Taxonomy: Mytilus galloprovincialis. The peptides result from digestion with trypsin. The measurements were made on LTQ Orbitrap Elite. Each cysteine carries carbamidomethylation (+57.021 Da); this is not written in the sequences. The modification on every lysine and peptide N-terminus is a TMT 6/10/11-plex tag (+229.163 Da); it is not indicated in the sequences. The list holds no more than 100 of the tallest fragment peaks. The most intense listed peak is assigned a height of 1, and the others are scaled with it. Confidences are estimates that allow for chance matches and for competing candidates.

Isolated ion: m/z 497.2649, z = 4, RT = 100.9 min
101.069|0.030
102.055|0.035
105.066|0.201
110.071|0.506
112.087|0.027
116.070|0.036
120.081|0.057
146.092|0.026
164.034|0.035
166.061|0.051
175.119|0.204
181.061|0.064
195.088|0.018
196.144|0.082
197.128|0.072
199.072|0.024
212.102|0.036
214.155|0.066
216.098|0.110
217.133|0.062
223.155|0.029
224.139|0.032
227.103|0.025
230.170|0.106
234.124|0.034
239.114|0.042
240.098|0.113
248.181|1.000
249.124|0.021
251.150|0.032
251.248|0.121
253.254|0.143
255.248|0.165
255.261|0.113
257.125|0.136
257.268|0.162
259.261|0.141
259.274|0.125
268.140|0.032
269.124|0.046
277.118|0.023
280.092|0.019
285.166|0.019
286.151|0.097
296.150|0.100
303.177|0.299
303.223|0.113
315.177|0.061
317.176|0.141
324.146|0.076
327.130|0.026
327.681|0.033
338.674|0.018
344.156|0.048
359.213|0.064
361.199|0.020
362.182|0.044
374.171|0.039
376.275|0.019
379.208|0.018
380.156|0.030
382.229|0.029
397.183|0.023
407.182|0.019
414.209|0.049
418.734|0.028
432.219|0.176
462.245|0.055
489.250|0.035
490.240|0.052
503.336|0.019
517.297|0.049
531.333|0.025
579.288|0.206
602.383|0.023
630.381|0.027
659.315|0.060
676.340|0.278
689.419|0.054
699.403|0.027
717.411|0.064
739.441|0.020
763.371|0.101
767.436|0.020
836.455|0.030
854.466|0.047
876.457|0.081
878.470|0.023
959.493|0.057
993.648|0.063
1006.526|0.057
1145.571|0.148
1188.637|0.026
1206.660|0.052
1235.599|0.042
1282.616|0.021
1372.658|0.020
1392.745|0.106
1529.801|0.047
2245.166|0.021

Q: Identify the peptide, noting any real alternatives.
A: SQQIHWTLSPFEQR [0.99]

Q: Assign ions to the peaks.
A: 175.119 -> y1, 303.177 -> y2, 432.219 -> y3, 579.288 -> y4, 676.340 -> y5, 338.674 -> y5^2+, 763.371 -> y6, 876.457 -> y7, 285.166 -> y2-18, 286.151 -> y2-17, 414.209 -> y3-18, 659.315 -> y5-17, 959.493 -> y8-18, 1145.571 -> y9-18, 374.171 -> PFE internal, 379.208 -> QIH internal, 101.069 -> Q immonium, 102.055 -> E immonium, 110.071 -> H immonium, 112.087 -> R-17 immonium, 120.081 -> F immonium, 230.170 -> cleaved tag

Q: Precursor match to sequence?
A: The expected m/z is 497.2653, making the error -0.9 ppm.

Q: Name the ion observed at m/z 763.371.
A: The peak at m/z 763.371 belongs to y6, i.e. the last 6 residues (SPFEQR), charge 1+.

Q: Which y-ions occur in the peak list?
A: y1, y2, y3, y4, y5, y6 and y7.

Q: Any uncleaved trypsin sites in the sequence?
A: No missed sites.